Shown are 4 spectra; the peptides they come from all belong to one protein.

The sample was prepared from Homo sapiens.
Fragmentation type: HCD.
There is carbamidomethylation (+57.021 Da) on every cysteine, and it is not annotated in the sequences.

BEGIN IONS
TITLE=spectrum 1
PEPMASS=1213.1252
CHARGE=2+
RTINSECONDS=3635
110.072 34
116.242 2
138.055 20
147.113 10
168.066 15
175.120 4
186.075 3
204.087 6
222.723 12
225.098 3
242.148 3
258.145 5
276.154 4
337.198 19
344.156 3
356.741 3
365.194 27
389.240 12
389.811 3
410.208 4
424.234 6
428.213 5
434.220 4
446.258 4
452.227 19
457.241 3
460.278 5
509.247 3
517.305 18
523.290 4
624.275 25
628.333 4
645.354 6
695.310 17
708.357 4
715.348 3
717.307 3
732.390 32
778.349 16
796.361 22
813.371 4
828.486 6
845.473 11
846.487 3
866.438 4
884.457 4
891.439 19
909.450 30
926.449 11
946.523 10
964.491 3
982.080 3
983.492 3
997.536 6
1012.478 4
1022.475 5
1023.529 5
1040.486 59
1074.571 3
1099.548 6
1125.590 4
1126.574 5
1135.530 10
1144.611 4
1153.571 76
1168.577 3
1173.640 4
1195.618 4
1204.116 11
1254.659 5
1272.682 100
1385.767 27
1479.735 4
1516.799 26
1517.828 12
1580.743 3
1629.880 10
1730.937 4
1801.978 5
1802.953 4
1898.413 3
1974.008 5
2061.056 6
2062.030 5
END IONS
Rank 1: AGVHSGDATLMLPTQTISQGAIEK - high
Peak identities: 110.072 -> Imm-H, 147.113 -> y1, 225.098 -> internal HS, 242.148 -> internal GAI, 258.145 -> y2-H2O, 276.154 -> y2, 337.198 -> a4, 344.156 -> internal SQGA, 365.194 -> b4, 389.240 -> y3, 424.234 -> a5, 428.213 -> internal PTQT, 434.220 -> b5-H2O, 452.227 -> b5, 460.278 -> y4, 509.247 -> b6, 517.305 -> y5, 624.275 -> b7, 628.333 -> y6-NH3, 645.354 -> y6, 695.310 -> b8, 732.390 -> y7, 778.349 -> b9-H2O, 796.361 -> b9, 845.473 -> y8, 891.439 -> b10-H2O, 909.450 -> b10, 946.523 -> y9, 983.492 -> b20 2+, 1022.475 -> b11-H2O, 1040.486 -> b11, 1074.571 -> y10, 1153.571 -> b12, 1204.116 -> precursor-H2O 2+, 1254.659 -> y12-H2O, 1272.682 -> y12, 1385.767 -> y13, 1479.735 -> b15, 1516.799 -> y14, 1629.880 -> y15, 1730.937 -> y16, 1801.978 -> y17, 1974.008 -> y19, 2061.056 -> y20

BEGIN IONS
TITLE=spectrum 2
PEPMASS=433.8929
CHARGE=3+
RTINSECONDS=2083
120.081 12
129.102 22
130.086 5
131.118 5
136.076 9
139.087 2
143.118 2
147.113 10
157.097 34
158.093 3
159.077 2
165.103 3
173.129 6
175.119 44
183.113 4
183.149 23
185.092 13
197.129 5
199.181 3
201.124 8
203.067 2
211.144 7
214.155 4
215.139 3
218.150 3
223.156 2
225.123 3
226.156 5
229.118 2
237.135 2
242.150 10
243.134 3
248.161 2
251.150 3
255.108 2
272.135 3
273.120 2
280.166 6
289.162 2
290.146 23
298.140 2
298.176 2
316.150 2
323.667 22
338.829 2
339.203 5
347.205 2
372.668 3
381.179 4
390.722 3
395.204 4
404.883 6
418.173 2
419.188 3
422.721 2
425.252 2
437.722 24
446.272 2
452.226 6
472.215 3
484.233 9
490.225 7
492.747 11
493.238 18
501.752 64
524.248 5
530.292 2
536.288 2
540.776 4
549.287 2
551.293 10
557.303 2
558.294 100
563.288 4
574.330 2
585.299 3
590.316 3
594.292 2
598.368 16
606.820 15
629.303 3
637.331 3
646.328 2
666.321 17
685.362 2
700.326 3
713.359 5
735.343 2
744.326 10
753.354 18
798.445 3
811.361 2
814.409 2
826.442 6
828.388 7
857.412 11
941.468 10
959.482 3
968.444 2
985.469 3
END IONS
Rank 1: SPLQIDRAEDR - high
Peak identities: 157.097 -> a2, 158.093 -> y1-NH3, 175.119 -> y1, 183.149 -> internal PL-CO, 185.092 -> b2, 201.124 -> internal ID-CO, 211.144 -> internal PL, 214.155 -> internal LQ-CO, 229.118 -> internal ID, 242.150 -> internal LQ, 272.135 -> y2-H2O, 273.120 -> y2-NH3, 280.166 -> b3-H2O, 290.146 -> y2, 298.176 -> b3, 323.667 -> y5 2+, 339.203 -> internal PLQ, 372.668 -> y6-NH3 2+, 381.179 -> y6 2+, 404.883 -> y10 3+, 419.188 -> y3, 437.722 -> y7 2+, 472.215 -> y4-H2O, 490.225 -> y4, 492.747 -> y8-H2O 2+, 493.238 -> y8-NH3 2+, 501.752 -> y8 2+, 549.287 -> y9-H2O 2+, 558.294 -> y9 2+, 606.820 -> y10 2+, 629.303 -> y5-NH3, 646.328 -> y5, 744.326 -> y6-NH3, 857.412 -> y7-NH3, 985.469 -> y8-NH3

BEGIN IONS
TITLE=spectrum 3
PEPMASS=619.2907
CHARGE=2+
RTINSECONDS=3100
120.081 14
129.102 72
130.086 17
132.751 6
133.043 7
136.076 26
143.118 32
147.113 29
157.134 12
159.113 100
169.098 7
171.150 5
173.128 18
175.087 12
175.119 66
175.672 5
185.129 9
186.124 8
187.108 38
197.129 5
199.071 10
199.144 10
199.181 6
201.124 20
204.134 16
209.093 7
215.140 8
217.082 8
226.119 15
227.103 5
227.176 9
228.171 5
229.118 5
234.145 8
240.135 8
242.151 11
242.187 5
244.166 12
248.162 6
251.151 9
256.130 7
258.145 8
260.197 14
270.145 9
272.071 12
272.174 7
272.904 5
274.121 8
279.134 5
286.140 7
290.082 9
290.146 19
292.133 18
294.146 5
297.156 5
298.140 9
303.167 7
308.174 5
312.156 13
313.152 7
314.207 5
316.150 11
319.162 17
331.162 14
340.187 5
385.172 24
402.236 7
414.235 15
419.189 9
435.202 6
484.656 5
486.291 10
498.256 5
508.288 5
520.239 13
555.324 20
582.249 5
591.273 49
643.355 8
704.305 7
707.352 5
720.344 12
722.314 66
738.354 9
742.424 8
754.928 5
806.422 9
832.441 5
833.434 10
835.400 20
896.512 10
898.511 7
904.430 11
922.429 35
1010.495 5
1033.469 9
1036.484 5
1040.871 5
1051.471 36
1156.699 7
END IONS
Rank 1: SVESIMATEDR - high
Peak identities: 159.113 -> a2, 169.098 -> b2-H2O, 175.119 -> y1, 187.108 -> b2, 290.146 -> y2, 298.140 -> b3-H2O, 316.150 -> b3, 385.172 -> b4-H2O, 419.189 -> y3, 498.256 -> b5-H2O, 520.239 -> y4, 591.273 -> y5, 704.305 -> y6-H2O, 722.314 -> y6, 835.400 -> y7, 922.429 -> y8, 1033.469 -> y9-H2O, 1051.471 -> y9

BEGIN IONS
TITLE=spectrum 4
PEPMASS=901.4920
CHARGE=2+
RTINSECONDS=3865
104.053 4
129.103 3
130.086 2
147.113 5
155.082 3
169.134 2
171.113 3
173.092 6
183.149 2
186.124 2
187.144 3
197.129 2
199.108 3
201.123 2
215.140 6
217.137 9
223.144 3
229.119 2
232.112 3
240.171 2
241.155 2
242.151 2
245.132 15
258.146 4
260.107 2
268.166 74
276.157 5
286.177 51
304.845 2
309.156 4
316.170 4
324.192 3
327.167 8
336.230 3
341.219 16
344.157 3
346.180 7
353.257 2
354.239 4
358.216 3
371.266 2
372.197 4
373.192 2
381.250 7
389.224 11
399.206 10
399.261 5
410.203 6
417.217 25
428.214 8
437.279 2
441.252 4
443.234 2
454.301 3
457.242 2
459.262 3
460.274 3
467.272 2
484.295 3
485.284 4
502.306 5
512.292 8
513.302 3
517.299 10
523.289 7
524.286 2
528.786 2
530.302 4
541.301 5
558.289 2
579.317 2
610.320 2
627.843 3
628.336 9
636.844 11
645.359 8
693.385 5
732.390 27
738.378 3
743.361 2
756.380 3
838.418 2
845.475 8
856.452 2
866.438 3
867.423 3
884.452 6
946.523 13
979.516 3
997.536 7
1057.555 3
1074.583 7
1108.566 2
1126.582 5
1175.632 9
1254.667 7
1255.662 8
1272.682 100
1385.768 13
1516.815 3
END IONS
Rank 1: ATLMLPTQTISQGAIEK - high
Peak identities: 104.053 -> Imm-M, 129.103 -> y1-H2O, 130.086 -> y1-NH3, 147.113 -> y1, 155.082 -> b2-H2O, 171.113 -> internal PT-CO, 173.092 -> b2, 187.144 -> internal TL-CO, 197.129 -> internal TL-H2O, 199.108 -> internal PT, 201.123 -> internal IS, 215.140 -> internal TL, 217.137 -> internal LM-CO, 242.151 -> internal GAI, 245.132 -> internal LM, 258.146 -> y2-H2O, 268.166 -> b3-H2O, 276.157 -> y2, 286.177 -> b3, 309.156 -> internal PTQ-H2O, 327.167 -> internal PTQ, 344.157 -> internal SQGA, 346.180 -> internal TLM, 358.216 -> internal LML, 389.224 -> a4, 399.206 -> b4-H2O, 417.217 -> b4, 428.214 -> internal PTQT, 443.234 -> internal MLPT, 459.262 -> internal TLML, 460.274 -> y4, 502.306 -> a5, 512.292 -> b5-H2O, 517.299 -> y5, 528.786 -> y10-H2O 2+, 530.302 -> b5, 541.301 -> internal PTQTI, 579.317 -> y11-H2O 2+, 627.843 -> y12-H2O 2+, 628.336 -> y6-NH3, 636.844 -> y12 2+, 645.359 -> y6, 693.385 -> y13 2+, 732.390 -> y7, 845.475 -> y8, 946.523 -> y9, 1057.555 -> y10-NH3, 1074.583 -> y10, 1175.632 -> y11, 1254.667 -> y12-H2O, 1255.662 -> y12-NH3, 1272.682 -> y12, 1385.768 -> y13, 1516.815 -> y14

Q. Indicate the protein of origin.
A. Carbamoyl-phosphate synthase [ammonia], mitochondrial (CPS1, P31327).

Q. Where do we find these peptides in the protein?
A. SVESIMATEDR (537-547), SPLQIDRAEDR (1079-1089), AGVHSGDATLMLPTQTISQGAIEK (1199-1222), ATLMLPTQTISQGAIEK (1206-1222).

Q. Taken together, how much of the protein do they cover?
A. The peptides cover 46 of the 1500 residues, i.e. 3%.